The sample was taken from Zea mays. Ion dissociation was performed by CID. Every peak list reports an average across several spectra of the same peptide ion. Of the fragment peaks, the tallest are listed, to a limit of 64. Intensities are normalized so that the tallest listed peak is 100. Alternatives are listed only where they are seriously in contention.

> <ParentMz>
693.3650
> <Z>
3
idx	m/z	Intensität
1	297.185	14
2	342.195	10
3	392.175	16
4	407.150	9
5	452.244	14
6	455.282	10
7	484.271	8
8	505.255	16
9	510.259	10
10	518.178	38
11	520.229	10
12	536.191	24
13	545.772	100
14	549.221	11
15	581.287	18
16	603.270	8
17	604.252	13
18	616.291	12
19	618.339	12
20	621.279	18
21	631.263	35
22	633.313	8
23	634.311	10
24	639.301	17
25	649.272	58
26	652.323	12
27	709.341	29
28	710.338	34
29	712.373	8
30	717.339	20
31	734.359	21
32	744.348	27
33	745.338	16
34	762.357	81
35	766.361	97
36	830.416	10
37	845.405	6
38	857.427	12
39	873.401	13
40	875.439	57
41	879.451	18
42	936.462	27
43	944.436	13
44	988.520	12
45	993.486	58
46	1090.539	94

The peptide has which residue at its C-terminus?
Residue: lysine (K).

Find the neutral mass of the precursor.
The calculation (m/z − 1.00728) × 3 returns 2077.073 Da.

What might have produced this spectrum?
EQYDLILLPGGLGGAEAYAK (firm)

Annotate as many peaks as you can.
  452.244 y4
  581.287 y5
  652.323 y6
  709.341 y7
  766.361 y8
  879.451 y9
  936.462 y10
  993.486 y11
  1090.539 y12
  545.772 y12^2
  536.191 b4
  649.272 b5
  762.357 b6
  875.439 b7
  988.520 b8
  634.311 y6-H2O
  518.178 b4-H2O
  631.263 b5-H2O
  744.348 b6-H2O
  857.427 b7-H2O
  621.279 a5
  734.359 a6
  342.195 int. DLI
  392.175 int. YDL
  407.150 int. QYD
  455.282 int. DLIL
  505.255 int. YDLI
  520.229 int. QYDL

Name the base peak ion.
Ion y12^2 is the peak at m/z 545.772: the last 12 residues (PGGLGGAEAYAK), charge 2+.

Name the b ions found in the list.
b4, b5, b6, b7 and b8.